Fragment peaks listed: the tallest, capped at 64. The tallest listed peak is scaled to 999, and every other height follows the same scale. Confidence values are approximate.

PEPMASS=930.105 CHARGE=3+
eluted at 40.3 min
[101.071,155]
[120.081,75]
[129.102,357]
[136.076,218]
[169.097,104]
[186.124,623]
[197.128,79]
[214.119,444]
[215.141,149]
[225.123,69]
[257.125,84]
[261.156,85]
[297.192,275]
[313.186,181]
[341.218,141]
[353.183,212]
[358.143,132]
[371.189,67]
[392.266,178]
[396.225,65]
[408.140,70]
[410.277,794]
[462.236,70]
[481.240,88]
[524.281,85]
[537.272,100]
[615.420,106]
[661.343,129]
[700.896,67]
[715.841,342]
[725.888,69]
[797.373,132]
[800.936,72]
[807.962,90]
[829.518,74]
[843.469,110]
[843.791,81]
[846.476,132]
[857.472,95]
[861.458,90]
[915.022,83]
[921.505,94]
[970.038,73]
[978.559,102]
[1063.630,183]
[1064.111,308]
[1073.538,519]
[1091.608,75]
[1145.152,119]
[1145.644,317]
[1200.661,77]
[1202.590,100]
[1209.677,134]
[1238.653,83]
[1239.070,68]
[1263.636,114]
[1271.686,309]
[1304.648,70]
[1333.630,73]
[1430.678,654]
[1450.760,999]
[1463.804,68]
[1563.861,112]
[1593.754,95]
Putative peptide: NVVTFNLDEYYPMEPDSIHSYVR
How sure: fairly confident
PTMs: none
Elemental formula: C126H182N30O40S
Monoisotopic mass: 2787.2850 Da
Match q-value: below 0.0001
Taxon: Cellulophaga lytica
Neutral mass: 2787.293 Da
Stretches of unproven order: N1-V2, T4-Y10, P15-D16, S17-I18, S20-R23
What each peak is: 1430.678: y12, 186.124: a2, 1073.538: y9, 214.119: b2, 715.841: y12++, 136.076: immonium Y, 313.186: b3, 797.373: y13++, 358.143: int(PME), 661.343: y5, 537.272: y9++, 1202.590: y10, 1593.754: y13, 861.458: y7, 524.281: y4, 120.081: immonium F, 1333.630: y11, 408.140: int(DEY), 462.236: int(VTFN), 396.225: b4-H2O

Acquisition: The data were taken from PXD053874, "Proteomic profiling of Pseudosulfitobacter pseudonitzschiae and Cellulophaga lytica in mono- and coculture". Organisms in this study: Cellulophaga lytica and Pseudosulfitobacter pseudonitzschiae. The sample: material: cells from agar colonies; medium: RMAR agar (1.2% agar). The proteins underwent trypsin digestion. Acquisition: HCD on Orbitrap Exploris 480.